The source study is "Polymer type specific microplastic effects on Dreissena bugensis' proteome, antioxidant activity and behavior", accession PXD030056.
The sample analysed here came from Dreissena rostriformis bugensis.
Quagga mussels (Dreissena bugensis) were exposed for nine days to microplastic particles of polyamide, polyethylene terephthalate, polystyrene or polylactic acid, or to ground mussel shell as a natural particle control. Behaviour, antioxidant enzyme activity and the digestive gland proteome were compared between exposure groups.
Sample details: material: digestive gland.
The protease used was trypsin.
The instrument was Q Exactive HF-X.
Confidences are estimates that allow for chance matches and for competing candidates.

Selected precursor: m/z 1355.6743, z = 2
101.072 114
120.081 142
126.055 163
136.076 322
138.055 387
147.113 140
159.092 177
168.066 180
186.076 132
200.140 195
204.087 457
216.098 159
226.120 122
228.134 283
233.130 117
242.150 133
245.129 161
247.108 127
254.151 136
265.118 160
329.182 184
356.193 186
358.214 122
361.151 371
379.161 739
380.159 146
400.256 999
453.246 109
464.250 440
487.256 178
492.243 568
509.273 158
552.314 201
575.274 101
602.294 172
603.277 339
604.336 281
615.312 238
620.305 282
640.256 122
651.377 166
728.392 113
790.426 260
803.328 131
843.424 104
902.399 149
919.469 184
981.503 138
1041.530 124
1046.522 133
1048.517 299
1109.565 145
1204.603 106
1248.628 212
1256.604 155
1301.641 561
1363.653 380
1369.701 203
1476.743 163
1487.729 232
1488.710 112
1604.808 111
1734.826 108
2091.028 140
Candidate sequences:
1. YTNLQPFLEQIDSIEESVNTLEK (99%)
Modified residues: none
Monoisotopic mass: 2709.3385 Da
Backbone bonds with an ion: 13 of 22
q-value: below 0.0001
Precursor neutral mass: 2709.334 Da
Order not fixed by the main ion series: Y1-T2, P6-E9, S13-I14, S17-V18, N19-E22
Peaks accounted for:
379.161  b3
492.243  b4
464.250  a4
1363.653  y12
361.151  b3-H2O
603.277  b5-NH3
136.076  imm Y
1048.517  y9
620.305  b5
604.336  y5
790.426  y7
615.312  internal PFLEQ
1248.628  y11
356.193  internal NLQ
329.182  internal TNL
919.469  y8
487.256  internal PFLE
602.294  b5-H2O
1476.743  y13
265.118  b2
120.081  imm F
2091.028  y18
147.113  y1
247.108  b2-H2O
358.214  internal PFL
101.072  imm Q
728.392  internal PFLEQI
1604.808  y14
453.246  internal NLQP